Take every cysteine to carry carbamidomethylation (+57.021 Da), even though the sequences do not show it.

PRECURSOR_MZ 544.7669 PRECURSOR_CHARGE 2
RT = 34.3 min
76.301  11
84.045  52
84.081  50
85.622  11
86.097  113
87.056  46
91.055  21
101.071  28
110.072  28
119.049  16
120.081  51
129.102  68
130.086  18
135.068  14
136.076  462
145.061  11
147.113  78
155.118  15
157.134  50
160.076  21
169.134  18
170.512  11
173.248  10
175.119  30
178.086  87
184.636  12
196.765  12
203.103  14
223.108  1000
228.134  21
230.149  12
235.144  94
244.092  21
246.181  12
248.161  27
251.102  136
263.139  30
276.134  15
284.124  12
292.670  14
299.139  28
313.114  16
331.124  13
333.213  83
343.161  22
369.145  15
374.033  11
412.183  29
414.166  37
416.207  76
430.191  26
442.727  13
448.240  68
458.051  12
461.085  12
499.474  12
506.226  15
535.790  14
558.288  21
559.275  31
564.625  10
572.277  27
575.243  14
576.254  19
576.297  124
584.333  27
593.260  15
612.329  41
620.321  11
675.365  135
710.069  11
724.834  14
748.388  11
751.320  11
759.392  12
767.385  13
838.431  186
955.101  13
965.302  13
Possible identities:
#1 SYYVQDSVK [99%]
Modifications: none
Molecular formula: C49H73N11O17
Share of listed intensity explained: 71%
Backbone bonds with an ion: 7 of 8
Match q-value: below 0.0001
Protein: SEC14-like protein 2 (sec14l7, A0A8C4DZT9)
Species: Dicentrarchus labrax
Assigned peaks:
  147.11 y1
  246.18 y2
  333.21 y3
  448.24 y4
  576.30 y5
  675.37 y6
  838.43 y7
  251.10 b2
  414.17 b3
  129.10 y1-H2O
  130.09 y1-NH3
  558.29 y5-H2O
  559.28 y5-NH3
  223.11 a2
  228.13 internal VQ
  235.14 internal YV-CO
  244.09 internal QD
  263.14 internal YV
  313.11 internal QDS-H2O
  331.12 internal QDS
  343.16 internal VQD
  430.19 internal VQDS
  506.23 internal YVQD
  84.05 immonium Q-NH3
  84.08 immonium K-NH3
  101.07 immonium Q
  136.08 immonium Y

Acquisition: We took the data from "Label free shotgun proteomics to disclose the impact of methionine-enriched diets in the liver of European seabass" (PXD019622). The biological source of the sample is Dicentrarchus labrax. Conditions of this sample: material: liver; time: 85 days of feeding. The digesting enzyme was trypsin. Spectra from Q Exactive.